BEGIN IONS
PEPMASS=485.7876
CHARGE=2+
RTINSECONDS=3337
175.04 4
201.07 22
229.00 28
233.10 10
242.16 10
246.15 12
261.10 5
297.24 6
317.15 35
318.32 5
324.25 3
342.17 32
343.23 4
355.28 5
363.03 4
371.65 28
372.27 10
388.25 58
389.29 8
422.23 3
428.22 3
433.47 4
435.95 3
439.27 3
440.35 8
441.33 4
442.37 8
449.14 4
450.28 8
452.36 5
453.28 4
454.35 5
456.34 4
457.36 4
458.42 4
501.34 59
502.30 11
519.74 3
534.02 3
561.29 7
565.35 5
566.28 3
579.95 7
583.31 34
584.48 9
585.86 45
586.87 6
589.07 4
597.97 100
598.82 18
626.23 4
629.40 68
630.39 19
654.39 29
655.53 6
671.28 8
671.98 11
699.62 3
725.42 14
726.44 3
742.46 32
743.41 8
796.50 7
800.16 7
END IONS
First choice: DLLQLAAAR
Posterior probability: 99%
Could also be: none in contention
Formula: C42H75N13O13; Matched intensity: 60%; Bond coverage: 7 of 8; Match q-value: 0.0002; Species: Trypanosoma cruzi; Neutral mass: 969.561 Da
Annotation:
| m/z | ion |
|---|---|
| 175.04 | y1 |
| 201.07 | a2 |
| 229.00 | b2 |
| 246.15 | y2 |
| 317.15 | y3 |
| 324.25 | b3-H2O |
| 342.17 | b3 |
| 371.65 | y7++ |
| 388.25 | y4 |
| 389.29 | y4 isotope |
| 501.34 | y5 |
| 502.30 | y5 isotope |
| 565.35 | b5-H2O |
| 583.31 | b5 |
| 584.48 | b5 isotope |
| 629.40 | y6 |
| 630.39 | y6 isotope |
| 654.39 | b6 |
| 655.53 | b6 isotope |
| 725.42 | b7 |
| 726.44 | b7 isotope |
| 742.46 | y7 |
| 743.41 | y7 isotope |
| 796.50 | b8 |

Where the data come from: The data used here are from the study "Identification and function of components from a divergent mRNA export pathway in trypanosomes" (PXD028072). The material is from Trypanosoma cruzi Dm28c. The sample: strain: Dm28c; genotype: wild type. Enzyme: trypsin. Acquired on LTQ Orbitrap XL ETD. Fragment masses are of low resolution, good to about 0.5 m/z.